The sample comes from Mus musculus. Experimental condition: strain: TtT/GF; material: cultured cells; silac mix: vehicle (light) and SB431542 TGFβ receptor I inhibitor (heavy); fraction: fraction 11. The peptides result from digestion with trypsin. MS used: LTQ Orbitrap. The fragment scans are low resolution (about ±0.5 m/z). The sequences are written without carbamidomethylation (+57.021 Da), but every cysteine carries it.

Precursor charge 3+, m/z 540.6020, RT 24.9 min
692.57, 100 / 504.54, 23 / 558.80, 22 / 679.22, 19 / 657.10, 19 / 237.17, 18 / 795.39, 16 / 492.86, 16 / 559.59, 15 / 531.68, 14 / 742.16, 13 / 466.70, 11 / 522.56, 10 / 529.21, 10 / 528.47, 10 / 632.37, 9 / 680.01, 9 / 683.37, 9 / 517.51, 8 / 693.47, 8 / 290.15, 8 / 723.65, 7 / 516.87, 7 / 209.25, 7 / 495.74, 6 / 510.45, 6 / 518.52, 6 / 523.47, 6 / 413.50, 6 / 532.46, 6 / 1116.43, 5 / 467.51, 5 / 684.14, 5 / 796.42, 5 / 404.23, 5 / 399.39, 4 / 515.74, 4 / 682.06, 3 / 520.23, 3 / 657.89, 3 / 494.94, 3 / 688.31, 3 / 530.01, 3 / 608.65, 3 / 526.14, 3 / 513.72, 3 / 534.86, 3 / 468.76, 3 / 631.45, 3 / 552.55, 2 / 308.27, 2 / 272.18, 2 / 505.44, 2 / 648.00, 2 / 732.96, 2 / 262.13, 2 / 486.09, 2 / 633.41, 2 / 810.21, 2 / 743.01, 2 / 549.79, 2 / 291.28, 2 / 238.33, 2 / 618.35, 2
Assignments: 632.37 is y5, 795.39 is y6 +Y, 466.70 is y7(2+) +H, 510.45 is y8(2+) +S, 558.80 is y9(2+) +P, 692.57 is y12(2+) +APV, 742.16 is y13(2+) +V, 237.17 is b2 +HV, 308.27 is b3 +A, 272.18 is y2-H2O, 683.37 is y12-H2O(2+), 209.25 is a2, 657.10 is y11(2+) or b12-H2O(2+), 633.41 is y5 13C, 796.42 is y6 13C
Likeliest peptide: HVAPVPSHYDVQDR
Match probability: 0.99
Mods: none
Calculated mass: 1618.7852 Da
Bonds covered: 8 of 13
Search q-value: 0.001
Protein match: Motile sperm domain-containing protein 3 (Mospd3, Q8BGG6)
Position in protein: 98-111
Organism: Mus musculus
Precursor neutral mass: 1618.784 Da